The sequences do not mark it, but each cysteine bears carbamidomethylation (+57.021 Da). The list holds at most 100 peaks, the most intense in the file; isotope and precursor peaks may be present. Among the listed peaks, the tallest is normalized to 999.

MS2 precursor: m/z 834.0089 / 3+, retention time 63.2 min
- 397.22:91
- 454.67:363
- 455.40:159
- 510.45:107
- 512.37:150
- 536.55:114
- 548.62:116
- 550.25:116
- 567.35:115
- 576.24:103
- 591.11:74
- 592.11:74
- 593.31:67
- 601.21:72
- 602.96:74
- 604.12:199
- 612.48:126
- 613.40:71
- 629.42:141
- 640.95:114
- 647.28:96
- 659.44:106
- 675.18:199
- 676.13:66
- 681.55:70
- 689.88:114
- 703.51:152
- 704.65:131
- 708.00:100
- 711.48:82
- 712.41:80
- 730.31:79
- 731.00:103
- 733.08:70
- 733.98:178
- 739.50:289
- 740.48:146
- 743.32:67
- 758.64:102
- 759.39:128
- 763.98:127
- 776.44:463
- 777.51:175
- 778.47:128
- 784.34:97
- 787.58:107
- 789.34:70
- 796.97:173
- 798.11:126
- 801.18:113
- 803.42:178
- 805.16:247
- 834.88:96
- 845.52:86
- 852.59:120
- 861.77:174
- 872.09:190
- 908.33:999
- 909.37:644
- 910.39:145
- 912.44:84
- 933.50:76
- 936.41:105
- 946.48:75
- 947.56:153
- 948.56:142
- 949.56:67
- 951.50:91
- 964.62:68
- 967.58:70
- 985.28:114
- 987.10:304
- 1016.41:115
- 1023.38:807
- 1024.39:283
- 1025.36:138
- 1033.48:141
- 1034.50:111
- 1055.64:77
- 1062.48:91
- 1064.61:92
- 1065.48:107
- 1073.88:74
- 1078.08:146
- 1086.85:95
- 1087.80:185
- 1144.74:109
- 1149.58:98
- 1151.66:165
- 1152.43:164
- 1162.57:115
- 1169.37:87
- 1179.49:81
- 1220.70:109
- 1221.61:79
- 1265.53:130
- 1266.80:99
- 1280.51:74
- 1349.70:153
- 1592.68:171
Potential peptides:
1. EVVSLTEACCAEGADPDCYD(-h2o)TR [doubtful, 20%]
2. EVVSLTEACCAEGADPDCYDT(-h2o)R [doubtful, 10%]
3. EVVSLTEACCAEGADPD(-h2o)CYDTR [doubtful, 10%]
Localization is not certain.
Observed mass: 2499.005 Da
Fragment matches (best match):
  397.22 b4-H2O+
  454.67 y7++
  512.37 y8++
  576.24 y10++
  629.42 b6+
  640.95 y11++
  730.31 b14-H2O++
  739.50 b14++
  796.97 b15++
  845.52 b16++
  872.09 y15++
  908.33 y7+
  909.37 y7+ M+1
  936.41 y16++
  987.10 y17++
  1023.38 y8+
  1024.39 y8+ M+1
  1055.64 b19-H2O++
  1064.61 b19++
  1086.85 y19++
  1149.58 b10+
  1280.51 y11+
  1592.68 b15+

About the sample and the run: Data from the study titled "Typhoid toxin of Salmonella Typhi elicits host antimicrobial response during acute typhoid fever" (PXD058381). The sample was prepared from Homo sapiens. Experimental condition: material: blood plasma, immunodepleted of 14 abundant proteins. Protein digestion was performed with trypsin. Mass spectrometer LTQ Orbitrap Elite, fragmentation CID. Fragment tolerance: 0.5 m/z.